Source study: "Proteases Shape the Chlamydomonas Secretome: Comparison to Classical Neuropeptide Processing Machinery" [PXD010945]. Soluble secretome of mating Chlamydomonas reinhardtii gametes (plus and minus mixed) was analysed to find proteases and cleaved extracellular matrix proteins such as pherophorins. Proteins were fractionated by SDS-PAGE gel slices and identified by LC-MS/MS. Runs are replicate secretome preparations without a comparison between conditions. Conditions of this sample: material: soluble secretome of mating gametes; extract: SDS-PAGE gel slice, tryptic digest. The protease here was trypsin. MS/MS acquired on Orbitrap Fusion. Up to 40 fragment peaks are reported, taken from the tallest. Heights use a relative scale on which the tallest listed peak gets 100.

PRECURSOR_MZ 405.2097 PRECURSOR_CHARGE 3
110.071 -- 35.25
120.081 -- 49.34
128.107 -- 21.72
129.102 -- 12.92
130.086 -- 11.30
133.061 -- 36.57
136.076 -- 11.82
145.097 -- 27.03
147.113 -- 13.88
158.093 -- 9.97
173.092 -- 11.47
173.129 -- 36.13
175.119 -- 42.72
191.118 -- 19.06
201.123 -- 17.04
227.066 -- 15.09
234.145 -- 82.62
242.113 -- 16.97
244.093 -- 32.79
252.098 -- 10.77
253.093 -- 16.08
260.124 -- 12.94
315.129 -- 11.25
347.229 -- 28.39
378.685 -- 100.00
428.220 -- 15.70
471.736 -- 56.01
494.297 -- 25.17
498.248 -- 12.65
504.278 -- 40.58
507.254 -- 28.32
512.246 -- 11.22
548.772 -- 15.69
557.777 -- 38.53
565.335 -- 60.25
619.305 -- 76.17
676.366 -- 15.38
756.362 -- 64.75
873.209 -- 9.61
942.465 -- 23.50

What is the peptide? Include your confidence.
VTASVHDSLER, probability 99%

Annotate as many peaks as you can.
175.12 y(1) +R, 504.28 y(4) +SLE, 619.31 y(5) +D, 756.36 y(6) +H, 378.69 y(6) 2+, 428.22 y(7) 2+ +V, 942.47 y(8) +S, 471.74 y(8) 2+, 507.25 y(9) 2+ +A, 557.78 y(10) 2+ +T, 201.12 b(2) +VT, 158.09 y(1)-NH3, 498.25 y(9)-H2O 2+, 548.77 y(10)-H2O 2+, 173.13 a(2), 145.10 int(TA-CO), 173.09 int(TA), 242.11 int(TAS-H2O), 253.09 int(HD), 260.12 int(TAS), 110.07 imm. H

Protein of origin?
NADP-dependent oxidoreductase domain-containing protein (CHLRE_14g630400v5, A0A2K3CYM5), residues 110 to 120.